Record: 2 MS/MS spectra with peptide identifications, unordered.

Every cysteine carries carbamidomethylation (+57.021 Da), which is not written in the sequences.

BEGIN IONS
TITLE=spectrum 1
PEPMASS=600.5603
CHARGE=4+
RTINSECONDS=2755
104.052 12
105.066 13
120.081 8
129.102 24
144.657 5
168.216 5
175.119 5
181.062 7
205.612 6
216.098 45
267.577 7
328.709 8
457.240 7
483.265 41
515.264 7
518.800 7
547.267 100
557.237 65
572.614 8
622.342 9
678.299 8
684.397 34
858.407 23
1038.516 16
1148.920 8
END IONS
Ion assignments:
y1 +R	175.119
y4 +PQM[Oxidation]	547.267
y5 +M	678.299
y14 2+	858.407
y14 3+	572.614
b2 +SQ	216.098
b4 +LQ	457.240
b6 +KV	684.397
y4-CH4SO	483.265
internal-EWKA	515.264
immonium M	104.052
Putative IDs: {"SQLQKVPPEWKALTDMPQM[Oxidation]R": "85%"}
Formula: C105H171N29O31S2 | Calculated monoisotopic mass: 2398.2137 Da | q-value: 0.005

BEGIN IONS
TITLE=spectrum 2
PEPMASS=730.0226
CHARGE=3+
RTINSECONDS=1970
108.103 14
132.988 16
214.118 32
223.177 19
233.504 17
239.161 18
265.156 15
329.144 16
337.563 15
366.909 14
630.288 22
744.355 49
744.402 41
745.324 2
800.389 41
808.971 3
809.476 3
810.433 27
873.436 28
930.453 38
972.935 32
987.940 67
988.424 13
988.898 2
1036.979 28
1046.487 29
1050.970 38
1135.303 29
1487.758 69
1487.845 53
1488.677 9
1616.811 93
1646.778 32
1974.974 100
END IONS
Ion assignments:
y13	1487.758
y13 2+	744.402
y14 +E	1616.811
y15 2+ +E	873.436
y16 2+ +N	930.453
y17 +D	1974.974
b2 +VN	214.118
b3 +D	329.144
y14-NH3 2+	800.389
Putative IDs: {"VNDNEEGFFSARGHRPLDK": "90%"}
Formula: C94H142N30O31 | Calculated monoisotopic mass: 2187.0457 Da | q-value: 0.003

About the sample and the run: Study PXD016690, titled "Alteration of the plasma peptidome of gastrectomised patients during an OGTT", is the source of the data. In terms of species, the sample is from Homo sapiens. Which protease was used? None; the peptides were measured undigested. MS instrument: Q Exactive.